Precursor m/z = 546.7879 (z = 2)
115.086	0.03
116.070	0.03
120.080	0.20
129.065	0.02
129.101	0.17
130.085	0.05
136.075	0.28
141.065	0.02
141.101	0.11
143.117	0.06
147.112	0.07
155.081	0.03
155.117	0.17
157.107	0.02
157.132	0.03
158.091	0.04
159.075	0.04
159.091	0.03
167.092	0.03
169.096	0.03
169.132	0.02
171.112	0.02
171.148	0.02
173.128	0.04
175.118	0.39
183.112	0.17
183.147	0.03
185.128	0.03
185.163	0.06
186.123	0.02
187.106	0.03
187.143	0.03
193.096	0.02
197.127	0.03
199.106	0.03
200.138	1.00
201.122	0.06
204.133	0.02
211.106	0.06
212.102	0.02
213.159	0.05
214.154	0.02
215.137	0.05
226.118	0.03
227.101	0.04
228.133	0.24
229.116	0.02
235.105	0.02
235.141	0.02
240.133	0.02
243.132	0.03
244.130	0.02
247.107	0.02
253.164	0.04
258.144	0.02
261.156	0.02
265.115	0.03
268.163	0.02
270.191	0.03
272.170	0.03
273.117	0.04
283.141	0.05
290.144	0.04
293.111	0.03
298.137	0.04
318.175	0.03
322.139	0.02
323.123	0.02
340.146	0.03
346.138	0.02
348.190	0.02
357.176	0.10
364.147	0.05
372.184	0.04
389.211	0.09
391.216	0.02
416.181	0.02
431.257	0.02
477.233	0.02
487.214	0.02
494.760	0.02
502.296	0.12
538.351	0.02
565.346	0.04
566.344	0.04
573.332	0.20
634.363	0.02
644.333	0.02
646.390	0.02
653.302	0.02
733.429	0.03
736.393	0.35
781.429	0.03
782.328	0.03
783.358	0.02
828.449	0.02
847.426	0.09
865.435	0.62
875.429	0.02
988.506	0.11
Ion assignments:
ion	m/z
y1	175.118
y2	290.144
y3	389.211
y4	502.296
y5	573.332
y6	736.393
y7	865.435
b2	228.133
b3	357.176
y1-H2O	157.107
y1-NH3	158.091
y2-NH3	273.117
y3-NH3	372.184
y7-H2O	847.426
b2-NH3	211.106
b3-NH3	340.146
a2	200.138
AI-CO internal	157.132
AI internal	185.128
IV-CO internal	185.163
IV internal	213.159
IE-CO internal	215.137
YA internal	235.105
IE internal	243.132
EY-CO internal	265.115
EY internal	293.111
EYA-H2O internal	346.138
YAI internal	348.190
EYA internal	364.147
IEYA internal	477.233
immonium Y	136.075
Candidate sequences:
- NIEYAIVDR (very high)
Elemental formula: C48H77N13O16
Monoisotopic mass: 1091.5611 Da
Matched intensity: 61%
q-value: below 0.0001
From protein: Synthase of glutamate synthase (GltD, B7FZB0)
Location: 191-199
Measured neutral mass: 1091.561 Da
Stretches of unproven order: N1-I2

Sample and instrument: In terms of species, the sample is from Phaeodactylum tricornutum. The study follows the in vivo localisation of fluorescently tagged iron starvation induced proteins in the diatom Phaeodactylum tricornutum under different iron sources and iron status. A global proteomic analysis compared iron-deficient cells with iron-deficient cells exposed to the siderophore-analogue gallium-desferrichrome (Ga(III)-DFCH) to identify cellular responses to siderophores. Recorded for this sample: material: cells. The protease here was trypsin. The instrument in this experiment was Q Exactive Plus.